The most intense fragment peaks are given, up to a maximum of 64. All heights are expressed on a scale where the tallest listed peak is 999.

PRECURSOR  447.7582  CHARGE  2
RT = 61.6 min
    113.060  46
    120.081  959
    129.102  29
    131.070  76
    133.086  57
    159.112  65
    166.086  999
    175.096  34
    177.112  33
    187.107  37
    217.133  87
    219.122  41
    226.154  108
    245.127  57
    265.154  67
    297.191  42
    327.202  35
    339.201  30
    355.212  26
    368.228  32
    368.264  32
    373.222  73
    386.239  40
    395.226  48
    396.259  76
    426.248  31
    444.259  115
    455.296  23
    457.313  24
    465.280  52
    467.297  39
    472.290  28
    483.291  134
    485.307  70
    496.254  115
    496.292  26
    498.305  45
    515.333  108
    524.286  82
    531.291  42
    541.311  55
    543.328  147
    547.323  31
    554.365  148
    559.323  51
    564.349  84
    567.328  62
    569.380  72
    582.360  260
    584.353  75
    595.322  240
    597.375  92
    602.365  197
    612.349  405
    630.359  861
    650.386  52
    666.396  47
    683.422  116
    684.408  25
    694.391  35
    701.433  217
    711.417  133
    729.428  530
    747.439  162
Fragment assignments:
mz,ion
166.086,y1
265.154,y2
650.386,y6
747.439,y7
245.127,b2
373.222,b3
444.259,b4
543.328,b5
630.359,b6
729.428,b7
355.212,b3-H2O
426.248,b4-H2O
612.349,b6-H2O
711.417,b7-H2O
217.133,a2
515.333,a5
602.365,a6
701.433,a7
159.112,int. VS-CO
187.107,int. VS
226.154,int. PK
297.191,int. PKA
386.239,int. KAVS
396.259,int. PKAV
483.291,int. PKAVS
582.360,int. PKAVSV
120.081,Imm-F
Putative peptide: FPKAVSVF (confident, 99%)
PTMs: none | Explained intensity: 73% | Cleavages seen: 7 of 7 | Observed mass: 893.502 Da | Residues the ladder does not order: none

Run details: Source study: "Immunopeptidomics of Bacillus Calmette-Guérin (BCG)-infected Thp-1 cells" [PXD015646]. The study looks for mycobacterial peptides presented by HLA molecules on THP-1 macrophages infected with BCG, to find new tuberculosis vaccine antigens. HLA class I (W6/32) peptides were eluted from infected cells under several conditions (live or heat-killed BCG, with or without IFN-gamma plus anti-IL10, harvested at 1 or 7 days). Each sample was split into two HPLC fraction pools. Sample details: organism: Homo sapiens infected with Mycobacterium bovis BCG; strain: THP-1; material: macrophage-like cells (PMA-differentiated); treatment: infection with BCG-GFP; extract: HLA class I-bound peptides (W6/32 immunoprecipitation); fraction: pooled odd HPLC fractions. No protease digestion was performed before the peptides were measured. Source instrument: Orbitrap Fusion Lumos.